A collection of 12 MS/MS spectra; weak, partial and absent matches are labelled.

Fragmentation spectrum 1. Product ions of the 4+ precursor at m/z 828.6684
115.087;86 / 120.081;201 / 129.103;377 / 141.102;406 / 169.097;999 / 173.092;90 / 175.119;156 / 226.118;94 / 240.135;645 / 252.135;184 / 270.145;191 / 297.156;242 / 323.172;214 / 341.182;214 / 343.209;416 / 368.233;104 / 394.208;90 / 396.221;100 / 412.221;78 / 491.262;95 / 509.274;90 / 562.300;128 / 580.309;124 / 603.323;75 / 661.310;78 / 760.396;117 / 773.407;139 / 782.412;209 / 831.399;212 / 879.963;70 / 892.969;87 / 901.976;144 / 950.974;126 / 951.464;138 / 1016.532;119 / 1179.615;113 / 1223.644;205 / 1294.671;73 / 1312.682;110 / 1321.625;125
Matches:
1. VKTEPSTTATPAAGVPAAPATAPAVKDEATS[Phospho]PAR, 50%
2. VKTEPSTTATPAAGVPAAPATAPAVKDEAT[Phospho]SPAR, 10%
3. anything else, 40%
Marked peaks under the best match: y1 (175.119); int(PAA) (240.135); int(ATP-H2O) (252.135); int(ATP) (270.145); int(PAAG) (297.156); int(ATPA) (341.182); y3 (343.209); int(PAAPAT) (509.274); y12^2+ (661.310); y16-H3PO4^2+ (782.412); y16^2+ (831.399); y19-H3PO4^2+ (901.976); y19^2+ (950.974); b10 (1016.532); y12-H3PO4 (1223.644); b14-H2O (1294.671); b14 (1312.682); y12 (1321.625)

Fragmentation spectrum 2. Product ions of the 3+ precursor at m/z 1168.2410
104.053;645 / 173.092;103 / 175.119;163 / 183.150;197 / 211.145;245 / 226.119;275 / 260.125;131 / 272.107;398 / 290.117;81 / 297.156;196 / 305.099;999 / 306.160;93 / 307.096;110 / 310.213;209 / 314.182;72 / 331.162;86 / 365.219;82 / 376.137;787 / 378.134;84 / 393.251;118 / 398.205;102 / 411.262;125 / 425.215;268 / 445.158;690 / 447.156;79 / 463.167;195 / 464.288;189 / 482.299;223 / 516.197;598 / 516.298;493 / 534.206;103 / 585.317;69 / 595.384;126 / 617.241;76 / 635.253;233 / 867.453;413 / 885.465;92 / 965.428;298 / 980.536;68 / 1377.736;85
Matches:
1. [Acetyl]-MMASATPIVTALPQAQSTVSPTAQLPANS[Phospho]PIMR, 90%
Explained intensity: 91%
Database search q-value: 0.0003
From protein: Uncharacterized protein (NCU07192, Q1K5V2)
Residues: 1-33
Marked peaks: M immonium (104.053); int(AT) (173.092); y1 (175.119); int(PI-CO) (183.150); int(PI) (211.145); int(PQ) (226.119); int(SAT) (260.125); int(MAS-H2O) (272.107); int(MAS) (290.117); int(PQA) (297.156); b2 (305.099); y2 (306.160); int(PIV) (310.213); int(ASAT) (331.162); b3 (376.137); int(PTAQ) (398.205); int(TPIV) (411.262); int(PQAQ) (425.215); b4-H2O (445.158); b4 (463.167); int(PIVTA) (482.299); b5-H2O (516.197); y4 (516.298); b5 (534.206); y5-H3PO4 (585.317); int(PIVTAL) (595.384); b6-H2O (617.241); b6 (635.253); y8-H3PO4 (867.453); y8 (965.428); y9-H3PO4 (980.536); y13-H3PO4 (1377.736)

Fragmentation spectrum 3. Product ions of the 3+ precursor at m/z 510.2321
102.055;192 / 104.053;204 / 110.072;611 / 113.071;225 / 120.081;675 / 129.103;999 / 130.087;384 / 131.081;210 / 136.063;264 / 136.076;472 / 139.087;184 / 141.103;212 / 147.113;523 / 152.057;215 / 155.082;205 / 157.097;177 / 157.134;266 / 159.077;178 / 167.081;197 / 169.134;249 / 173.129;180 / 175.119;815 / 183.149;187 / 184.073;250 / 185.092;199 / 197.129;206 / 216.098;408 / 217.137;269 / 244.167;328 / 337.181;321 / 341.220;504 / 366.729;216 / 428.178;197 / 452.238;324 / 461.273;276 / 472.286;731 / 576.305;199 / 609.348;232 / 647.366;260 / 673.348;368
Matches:
1. ASTGS[Phospho]TTSFHPLSR, 25%
2. AST[Phospho]GSTTSFHPLSR, 25%
3. ASTGST[Phospho]TSFHPLSR, 15%
4. ASTGSTTS[Phospho]FHPLSR, 10%
5. anything else, 25%
Marked peaks under the best match: H immonium (110.072); F immonium (120.081); a2 (131.081); b2 (159.077); y1 (175.119); y4 (472.286); y5 (609.348)

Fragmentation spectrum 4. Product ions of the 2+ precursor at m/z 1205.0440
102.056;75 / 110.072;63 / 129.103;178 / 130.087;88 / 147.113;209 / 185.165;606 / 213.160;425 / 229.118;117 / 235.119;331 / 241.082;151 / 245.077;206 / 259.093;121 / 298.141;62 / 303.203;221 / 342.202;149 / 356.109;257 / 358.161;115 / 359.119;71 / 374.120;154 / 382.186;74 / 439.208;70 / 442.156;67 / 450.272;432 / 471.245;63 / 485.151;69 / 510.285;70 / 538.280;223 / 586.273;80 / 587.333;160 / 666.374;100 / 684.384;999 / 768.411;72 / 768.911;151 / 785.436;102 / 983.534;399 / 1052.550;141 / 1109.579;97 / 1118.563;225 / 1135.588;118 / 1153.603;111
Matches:
1. LVEEDENDTITS[Phospho]PTTPHFGVK, 98%
Explained intensity: 87%
From protein: cAMP-dependent protein kinase regulatory subunit (mcb, Q01386)
Residues: 30-50
Marked peaks: E immonium (102.056); H immonium (110.072); y1-H2O (129.103); y1-NH3 (130.087); y1 (147.113); a2 (185.165); b2 (213.160); int(VE) (229.118); int(PH) (235.119); int(EE-H2O) (241.082); int(ED) (245.077); int(EE) (259.093); y3 (303.203); b3 (342.202); int(EED-H2O) (356.109); int(VEE) (358.161); int(DEN) (359.119); int(EED) (374.120); int(PHF) (382.186); int(PHFG) (439.208); y4 (450.272); b4 (471.245); int(PHFGV) (538.280); b5 (586.273); y5 (587.333); y6 (684.384); y7-NH3 (768.411); y7 (785.436); y9 (983.534); y10-H3PO4 (1052.550); y11-H3PO4 (1153.603)

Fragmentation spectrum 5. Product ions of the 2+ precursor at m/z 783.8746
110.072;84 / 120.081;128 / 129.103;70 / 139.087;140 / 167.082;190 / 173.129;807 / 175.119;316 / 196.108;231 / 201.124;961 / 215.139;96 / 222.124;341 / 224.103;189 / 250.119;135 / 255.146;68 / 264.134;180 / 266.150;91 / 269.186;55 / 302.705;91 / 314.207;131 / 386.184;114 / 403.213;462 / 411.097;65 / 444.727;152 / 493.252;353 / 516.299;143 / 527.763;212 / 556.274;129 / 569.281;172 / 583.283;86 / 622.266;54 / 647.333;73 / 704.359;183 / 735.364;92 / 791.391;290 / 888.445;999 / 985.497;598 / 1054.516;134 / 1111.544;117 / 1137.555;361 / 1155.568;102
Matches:
1. SLLTS[Phospho]PPSGMLPMR, 99%
Explained intensity: 67%
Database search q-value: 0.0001
From protein: PUM-HD domain-containing protein (NCU16560, V5IR29)
Residues: 160-173
Marked peaks: a2 (173.129); y1 (175.119); b2 (201.124); int(LT) (215.139); b3 (314.207); y3-NH3 (386.184); y3 (403.213); y8^2+ (444.727); y9^2+ (493.252); y4 (516.299); y10-H3PO4^2+ (527.763); y5 (647.333); y6 (704.359); y7 (791.391); y8 (888.445); y9 (985.497); y10-H3PO4 (1054.516); y11-H3PO4 (1155.568)

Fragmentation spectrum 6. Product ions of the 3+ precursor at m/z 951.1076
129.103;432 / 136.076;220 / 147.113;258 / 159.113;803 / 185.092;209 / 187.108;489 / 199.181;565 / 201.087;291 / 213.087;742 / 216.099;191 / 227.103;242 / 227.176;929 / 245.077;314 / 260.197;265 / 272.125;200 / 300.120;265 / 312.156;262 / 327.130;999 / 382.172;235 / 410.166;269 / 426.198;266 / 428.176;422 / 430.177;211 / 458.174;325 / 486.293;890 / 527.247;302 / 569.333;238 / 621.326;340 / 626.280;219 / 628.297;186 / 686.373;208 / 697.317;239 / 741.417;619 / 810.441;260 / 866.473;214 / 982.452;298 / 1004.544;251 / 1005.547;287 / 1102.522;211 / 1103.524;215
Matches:
1. SVADAAEAVETVAEPDSQVVEST[Phospho]PELK, 45%
2. SVADAAEAVETVAEPDSQVVES[Phospho]TPELK, 15%
3. anything else, 40%
Marked peaks under the best match: y1-H2O (129.103); y1 (147.113); a2 (159.113); b2 (187.108); y2 (260.197); int(AAE) (272.125); int(PDS) (300.120); b5-H2O (426.198); int(PDSQ) (428.176); y4 (486.293); int(PDSQV) (527.247); y5-H3PO4 (569.333); b7-H2O (626.280); b8-H2O (697.317); y8 (982.452)

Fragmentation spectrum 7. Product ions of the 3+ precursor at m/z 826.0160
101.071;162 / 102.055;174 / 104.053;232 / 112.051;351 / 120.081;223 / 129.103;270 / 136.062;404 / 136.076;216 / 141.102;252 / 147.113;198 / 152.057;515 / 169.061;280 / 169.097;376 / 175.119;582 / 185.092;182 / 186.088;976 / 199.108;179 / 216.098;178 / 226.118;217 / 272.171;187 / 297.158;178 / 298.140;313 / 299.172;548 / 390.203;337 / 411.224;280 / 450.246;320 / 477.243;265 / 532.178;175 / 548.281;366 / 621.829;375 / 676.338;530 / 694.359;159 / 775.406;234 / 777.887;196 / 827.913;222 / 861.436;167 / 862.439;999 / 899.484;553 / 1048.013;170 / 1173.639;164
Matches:
1. GDSS[Phospho]AGSRPDS[Phospho]ATEVPAELVNEK, 10%
2. GDS[Phospho]S[Phospho]AGSRPDSATEVPAELVNEK, 10%
3. GDSS[Phospho]AGS[Phospho]RPDSATEVPAELVNEK, 10%
4. GDSS[Phospho]AGSRPDSAT[Phospho]EVPAELVNEK, 5%
5. anything else, 65%
Marked peaks under the best match: E immonium (102.055); y1-H2O (129.103); y1 (147.113); y3 (390.203); y8^2+ (450.246); y8 (899.484)

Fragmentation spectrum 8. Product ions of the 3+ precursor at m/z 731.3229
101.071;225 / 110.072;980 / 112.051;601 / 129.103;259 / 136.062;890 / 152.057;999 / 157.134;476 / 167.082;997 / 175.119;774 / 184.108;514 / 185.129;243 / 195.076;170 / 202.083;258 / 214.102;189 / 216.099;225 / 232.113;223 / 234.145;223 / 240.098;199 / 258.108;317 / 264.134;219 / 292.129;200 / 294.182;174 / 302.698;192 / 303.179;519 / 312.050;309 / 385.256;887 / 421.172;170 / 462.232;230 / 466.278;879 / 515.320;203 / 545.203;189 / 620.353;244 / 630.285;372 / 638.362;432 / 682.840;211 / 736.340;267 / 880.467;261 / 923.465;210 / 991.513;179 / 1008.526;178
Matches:
1. QMSNTQSTAHQGNAPSS[Phospho]PLR, 70%
2. QMSNTQSTAHQGNAPS[Phospho]SPLR, 20%
From protein: DNA replication licensing factor MCM4 (NCU02539, Q7SHS5)
Residues: 66-85
Marked peaks under the best match: a1 (101.071); H immonium (110.072); y1 (175.119); a2 (232.113); y3 (385.256); b5-NH3 (545.203); y6-H3PO4 (638.362); y6 (736.340); y9-H3PO4 (880.467); y10-H3PO4 (1008.526)

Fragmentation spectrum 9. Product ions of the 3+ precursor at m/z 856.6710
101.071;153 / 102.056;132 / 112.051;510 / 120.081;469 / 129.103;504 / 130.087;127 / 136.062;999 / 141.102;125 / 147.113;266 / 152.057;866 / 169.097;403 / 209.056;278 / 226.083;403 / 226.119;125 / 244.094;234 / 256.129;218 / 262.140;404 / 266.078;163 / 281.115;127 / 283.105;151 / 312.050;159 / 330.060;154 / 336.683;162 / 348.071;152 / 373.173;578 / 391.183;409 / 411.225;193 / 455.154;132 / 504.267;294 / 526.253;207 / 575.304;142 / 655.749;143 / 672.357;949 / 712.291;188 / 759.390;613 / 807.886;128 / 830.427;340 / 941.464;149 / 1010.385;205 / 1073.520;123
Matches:
1. [Gln->pyro-Glu]-QNGGDKEGS[Phospho]GDENGSDQASPAIEDK, 95%
Explained intensity: 69%
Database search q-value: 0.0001
From protein: Eukaryotic translation initiation factor 5 (NCU00366, Q7RYU2)
Residues: 164-188
Marked peaks: Q immonium (101.071); E immonium (102.056); y1-H2O (129.103); y1-NH3 (130.087); int(PA-CO) (141.102); y1 (147.113); int(PA) (169.097); b2-NH3 (209.056); b2 (226.083); int(EN) (244.094); int(ASP) (256.129); y2 (262.140); b3-NH3 (266.078); b3 (283.105); y6^2+ (336.683); y3-H2O (373.173); y3 (391.183); int(PAIE) (411.225); b5 (455.154); y4 (504.267); int(PAIED) (526.253); y5 (575.304); b14-H3PO4^2+ (655.749); y6 (672.357); b7 (712.291); y7 (759.390); y8 (830.427); y9-NH3 (941.464); b11-H3PO4 (1010.385); y10 (1073.520)

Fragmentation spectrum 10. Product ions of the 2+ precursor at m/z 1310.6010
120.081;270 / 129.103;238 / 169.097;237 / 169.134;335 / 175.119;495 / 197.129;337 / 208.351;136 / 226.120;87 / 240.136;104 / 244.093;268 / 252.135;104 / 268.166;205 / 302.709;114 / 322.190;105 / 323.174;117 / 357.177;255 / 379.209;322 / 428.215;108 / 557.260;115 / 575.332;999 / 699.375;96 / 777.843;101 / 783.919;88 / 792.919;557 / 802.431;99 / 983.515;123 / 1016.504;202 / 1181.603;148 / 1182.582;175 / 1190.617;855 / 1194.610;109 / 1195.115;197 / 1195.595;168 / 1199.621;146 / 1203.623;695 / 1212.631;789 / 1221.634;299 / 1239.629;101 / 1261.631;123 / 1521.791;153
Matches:
1. NELAELTS[Phospho]PTLTRPGSMS[Phospho]PVGFR, 70%
2. NELAELTS[Phospho]PTLTRPGS[Phospho]MSPVGFR, 10%
3. anything else, 20%
Marked peaks under the best match: F immonium (120.081); y1 (175.119); b2 (244.093); y2 (322.190); b3 (357.177); y3 (379.209); b4 (428.215); b5 (557.260); y5 (575.332); y15-H3PO4^2+ (792.919); y10-H3PO4 (1016.504)

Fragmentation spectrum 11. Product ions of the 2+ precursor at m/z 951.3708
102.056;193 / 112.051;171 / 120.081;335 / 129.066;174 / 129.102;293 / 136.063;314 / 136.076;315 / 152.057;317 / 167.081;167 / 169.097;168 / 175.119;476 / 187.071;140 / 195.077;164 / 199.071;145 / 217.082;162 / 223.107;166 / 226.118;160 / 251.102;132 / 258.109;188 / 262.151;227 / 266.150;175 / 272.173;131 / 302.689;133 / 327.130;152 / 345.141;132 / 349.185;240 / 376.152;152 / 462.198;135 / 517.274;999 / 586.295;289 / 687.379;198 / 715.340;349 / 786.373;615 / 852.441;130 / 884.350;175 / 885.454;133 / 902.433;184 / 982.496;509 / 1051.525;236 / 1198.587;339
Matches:
1. AGESYFS[Phospho]PVAES[Phospho]PASSR, 98%
Explained intensity: 64%
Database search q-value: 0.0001
From protein: Rho guanyl nucleotide exchange factor (cdc24, Q7S4Y3)
Residues: 667-683
Marked peaks: E immonium (102.056); F immonium (120.081); b2 (129.066); Y immonium (136.076); int(PA) (169.097); y1 (175.119); int(GE) (187.071); int(ES-H2O) (199.071); int(ES) (217.082); int(SY-CO) (223.107); int(SY) (251.102); b3 (258.109); y2 (262.151); b4-H2O (327.130); b4 (345.141); y3 (349.185); y5 (517.274); y6-H3PO4 (586.295); y7-H3PO4 (715.340); y8-H3PO4 (786.373); y8 (884.350); y10-H3PO4 (982.496)

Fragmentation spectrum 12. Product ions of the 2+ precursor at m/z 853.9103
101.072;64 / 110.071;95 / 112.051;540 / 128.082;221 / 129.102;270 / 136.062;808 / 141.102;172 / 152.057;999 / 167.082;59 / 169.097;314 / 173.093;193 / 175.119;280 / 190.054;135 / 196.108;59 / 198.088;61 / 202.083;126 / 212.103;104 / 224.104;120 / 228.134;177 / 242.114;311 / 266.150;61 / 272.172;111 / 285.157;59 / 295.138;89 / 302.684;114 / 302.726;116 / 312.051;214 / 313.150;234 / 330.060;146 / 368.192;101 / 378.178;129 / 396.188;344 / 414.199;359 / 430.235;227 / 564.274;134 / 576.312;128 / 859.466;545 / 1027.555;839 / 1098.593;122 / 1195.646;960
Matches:
1. TASAT[Phospho]PAPAPSVAGSVSR, 45%
2. TAS[Phospho]ATPAPAPSVAGSVSR, 40%
From protein: Uncharacterized protein (NCU09846, Q7S0G6)
Residues: 1198-1215
Marked peaks under the best match: int(PA-CO) (141.102); int(PA) (169.097); b2 (173.093); y1 (175.119); int(VAG) (228.134); b3-H2O (242.114); int(PAP) (266.150); b4-H2O (313.150); b5-H3PO4 (414.199); y9^2+ (430.235); y6 (576.312); y9 (859.466); y11 (1027.555); y12 (1098.593); y13 (1195.646)

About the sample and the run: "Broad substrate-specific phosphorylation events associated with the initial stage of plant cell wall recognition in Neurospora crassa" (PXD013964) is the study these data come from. Taxon: Neurospora crassa. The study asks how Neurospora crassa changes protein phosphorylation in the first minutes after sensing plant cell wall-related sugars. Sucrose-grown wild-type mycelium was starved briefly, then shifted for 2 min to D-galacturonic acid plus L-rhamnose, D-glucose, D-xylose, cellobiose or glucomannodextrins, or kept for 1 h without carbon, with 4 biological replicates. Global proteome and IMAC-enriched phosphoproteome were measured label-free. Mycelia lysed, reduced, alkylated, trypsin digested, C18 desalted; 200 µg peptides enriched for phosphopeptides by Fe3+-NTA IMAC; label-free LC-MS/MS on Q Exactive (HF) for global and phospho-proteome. The protease used was trypsin.